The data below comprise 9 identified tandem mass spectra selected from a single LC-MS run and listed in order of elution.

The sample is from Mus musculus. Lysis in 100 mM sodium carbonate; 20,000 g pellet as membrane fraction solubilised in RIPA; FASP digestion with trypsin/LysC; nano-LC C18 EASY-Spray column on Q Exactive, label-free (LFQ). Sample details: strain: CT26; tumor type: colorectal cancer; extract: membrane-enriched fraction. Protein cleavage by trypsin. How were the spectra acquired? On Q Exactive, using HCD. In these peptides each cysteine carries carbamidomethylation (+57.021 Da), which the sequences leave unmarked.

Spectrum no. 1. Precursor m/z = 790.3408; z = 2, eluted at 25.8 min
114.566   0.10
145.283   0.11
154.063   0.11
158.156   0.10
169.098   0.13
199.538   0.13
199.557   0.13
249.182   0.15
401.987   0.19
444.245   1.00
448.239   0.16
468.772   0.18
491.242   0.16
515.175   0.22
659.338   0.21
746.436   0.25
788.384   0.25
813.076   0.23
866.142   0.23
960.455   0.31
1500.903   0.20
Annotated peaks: 444.245 -> y4 | 659.338 -> y6 | 788.384 -> y7 | 960.455 -> y9 | 515.175 -> b6-18 | 169.098 -> int(PA)
Assignment: ESGSDGSTAESQPAEK
Assignment confidence: 0.90
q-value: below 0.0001 | Neutral mass: 1578.667 Da

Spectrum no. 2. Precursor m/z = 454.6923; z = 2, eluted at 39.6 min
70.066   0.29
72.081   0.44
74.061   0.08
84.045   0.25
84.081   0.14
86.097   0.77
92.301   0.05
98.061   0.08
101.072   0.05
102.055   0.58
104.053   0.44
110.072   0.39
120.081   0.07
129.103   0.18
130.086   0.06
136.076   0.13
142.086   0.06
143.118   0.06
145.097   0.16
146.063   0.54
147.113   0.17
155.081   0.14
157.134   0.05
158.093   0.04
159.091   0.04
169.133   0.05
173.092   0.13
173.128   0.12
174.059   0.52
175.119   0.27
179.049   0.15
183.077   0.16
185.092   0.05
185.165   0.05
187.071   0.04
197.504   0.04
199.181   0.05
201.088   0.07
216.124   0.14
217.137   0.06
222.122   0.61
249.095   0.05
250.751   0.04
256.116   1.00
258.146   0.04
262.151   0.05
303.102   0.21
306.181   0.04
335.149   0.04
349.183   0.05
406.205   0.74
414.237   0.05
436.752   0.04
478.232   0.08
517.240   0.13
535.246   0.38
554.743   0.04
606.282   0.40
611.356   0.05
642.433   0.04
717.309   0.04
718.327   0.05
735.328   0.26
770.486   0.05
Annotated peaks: 175.119 -> y1 | 262.151 -> y2 | 349.183 -> y3 | 406.205 -> y4 | 535.246 -> y5 | 606.282 -> y6 | 735.328 -> y7 | 174.059 -> b1 | 303.102 -> b2 | 158.093 -> y1-17 | 517.240 -> y5-18 | 146.063 -> a1 | 84.045 -> immonium E-18 | 102.055 -> immonium E | 104.053 -> immonium M
Assignment: [Acetyl]-MEAEGSSR
Assignment confidence: 0.99
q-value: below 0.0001 | Neutral mass: 907.370 Da

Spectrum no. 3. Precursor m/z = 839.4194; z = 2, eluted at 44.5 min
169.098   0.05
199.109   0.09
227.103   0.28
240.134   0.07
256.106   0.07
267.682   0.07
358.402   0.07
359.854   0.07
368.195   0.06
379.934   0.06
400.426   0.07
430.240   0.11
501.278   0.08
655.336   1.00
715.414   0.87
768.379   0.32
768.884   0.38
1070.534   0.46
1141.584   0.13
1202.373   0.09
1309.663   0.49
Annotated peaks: 430.240 -> y4 | 501.278 -> y5 | 1070.534 -> y13 | 1141.584 -> y14 | 1309.663 -> y16 | 655.336 -> y16^2 | 768.379 -> y18^2 | 240.134 -> b3 | 169.098 -> int(AP) | 199.109 -> int(PE-28) | 227.103 -> int(PE) | 368.195 -> int(AQAP) | 768.884 -> y18^2 iso1
Assignment: AAPEPAAGGGGAAAQAPSAR
Assignment confidence: 0.90
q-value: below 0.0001 | Neutral mass: 1676.824 Da

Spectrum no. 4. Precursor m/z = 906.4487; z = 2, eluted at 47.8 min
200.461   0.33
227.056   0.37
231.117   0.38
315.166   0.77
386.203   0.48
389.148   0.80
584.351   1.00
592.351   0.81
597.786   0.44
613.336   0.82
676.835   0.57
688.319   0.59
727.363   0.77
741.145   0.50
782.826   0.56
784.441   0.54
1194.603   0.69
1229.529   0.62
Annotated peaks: 584.351 -> y5 | 784.441 -> y7 | 1194.603 -> y11 | 597.786 -> y11^2 | 676.835 -> y13^2 | 727.363 -> y14^2
Assignment: SSLATASSEGHAEPVVNR
Assignment confidence: 0.90
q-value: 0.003 | Neutral mass: 1810.883 Da

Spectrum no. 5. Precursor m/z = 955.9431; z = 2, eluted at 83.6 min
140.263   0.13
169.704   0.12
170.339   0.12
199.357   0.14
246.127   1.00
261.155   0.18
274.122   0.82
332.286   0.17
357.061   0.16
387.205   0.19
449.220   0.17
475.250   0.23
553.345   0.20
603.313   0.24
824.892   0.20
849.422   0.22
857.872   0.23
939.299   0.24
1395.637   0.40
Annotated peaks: 261.155 -> y2 | 475.250 -> y4 | 603.313 -> y5 | 1395.637 -> y12 | 274.122 -> b2 | 387.205 -> b3 | 246.127 -> a2
Assignment: CILEGNNCTFVQDVNK
Assignment confidence: 0.90
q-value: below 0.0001 | Neutral mass: 1909.872 Da

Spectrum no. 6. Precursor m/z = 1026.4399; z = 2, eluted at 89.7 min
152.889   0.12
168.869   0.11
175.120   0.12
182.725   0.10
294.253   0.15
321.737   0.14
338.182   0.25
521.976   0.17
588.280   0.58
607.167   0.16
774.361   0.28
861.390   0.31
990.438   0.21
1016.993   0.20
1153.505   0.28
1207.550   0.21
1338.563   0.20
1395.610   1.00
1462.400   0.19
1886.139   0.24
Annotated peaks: 175.120 -> y1 | 338.182 -> y2 | 588.280 -> y4 | 774.361 -> y5 | 861.390 -> y6 | 990.438 -> y7 | 1153.505 -> y8 | 1338.563 -> y10 | 1395.610 -> y11
Assignment: GLEDNQGGQYESWSYYR
Assignment confidence: 0.99
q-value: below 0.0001 | Neutral mass: 2050.865 Da

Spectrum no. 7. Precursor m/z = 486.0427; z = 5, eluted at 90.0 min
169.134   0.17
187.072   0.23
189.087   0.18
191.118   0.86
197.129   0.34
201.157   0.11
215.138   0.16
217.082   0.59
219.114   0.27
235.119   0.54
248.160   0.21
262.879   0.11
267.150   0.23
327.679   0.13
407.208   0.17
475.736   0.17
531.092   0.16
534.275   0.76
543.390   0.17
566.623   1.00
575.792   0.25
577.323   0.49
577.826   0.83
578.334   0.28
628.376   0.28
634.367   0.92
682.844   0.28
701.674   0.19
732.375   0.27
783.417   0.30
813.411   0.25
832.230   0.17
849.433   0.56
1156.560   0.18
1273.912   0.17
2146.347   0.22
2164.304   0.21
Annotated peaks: 248.160 -> y2 | 813.411 -> y7 | 407.208 -> y7^2 | 475.736 -> y8^2 | 575.792 -> y10^2 | 682.844 -> y12^2 | 732.375 -> y13^2 | 534.275 -> y14^3 | 849.433 -> y15^2 | 566.623 -> y15^3 | 219.114 -> b2 | 191.118 -> a2 | 187.072 -> int(DA) | 189.087 -> int(SE-28) | 197.129 -> int(LT-18) | 215.138 -> int(LT) | 217.082 -> int(SE) | 235.119 -> int(PH)
Assignment: FASEFFPHVVDVTHHEDALTK
Assignment confidence: 0.90
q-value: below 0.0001 | Neutral mass: 2425.177 Da

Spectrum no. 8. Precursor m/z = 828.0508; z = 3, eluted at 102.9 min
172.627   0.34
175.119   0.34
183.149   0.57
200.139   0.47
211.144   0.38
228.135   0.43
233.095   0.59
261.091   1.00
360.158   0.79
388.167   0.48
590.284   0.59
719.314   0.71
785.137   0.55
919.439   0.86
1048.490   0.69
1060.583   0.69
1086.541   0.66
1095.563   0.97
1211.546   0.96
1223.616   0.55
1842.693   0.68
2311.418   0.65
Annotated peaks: 590.284 -> y5 | 719.314 -> y6 | 360.158 -> y6^2 | 919.439 -> y8 | 1048.490 -> y9 | 1211.546 -> y10 | 228.135 -> b2 | 388.167 -> b3 | 200.139 -> a2 | 183.149 -> int(PL-28) | 211.144 -> int(PL)
Assignment: NLCWGSQSQPLYETVEDNDVK
Assignment confidence: 0.90
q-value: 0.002 | Neutral mass: 2481.131 Da

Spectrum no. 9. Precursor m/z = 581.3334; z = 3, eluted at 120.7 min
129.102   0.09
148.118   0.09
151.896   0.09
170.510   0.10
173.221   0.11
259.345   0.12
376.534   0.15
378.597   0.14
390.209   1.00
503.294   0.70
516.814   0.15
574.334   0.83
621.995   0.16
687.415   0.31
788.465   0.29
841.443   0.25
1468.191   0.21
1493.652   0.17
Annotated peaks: 390.209 -> y4 | 503.294 -> y5 | 574.334 -> y6 | 687.415 -> y7 | 788.465 -> y8 | 841.443 -> b8
Assignment: LSEAQLAQLTLALGSAR
Assignment confidence: 0.90
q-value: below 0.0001 | Neutral mass: 1740.978 Da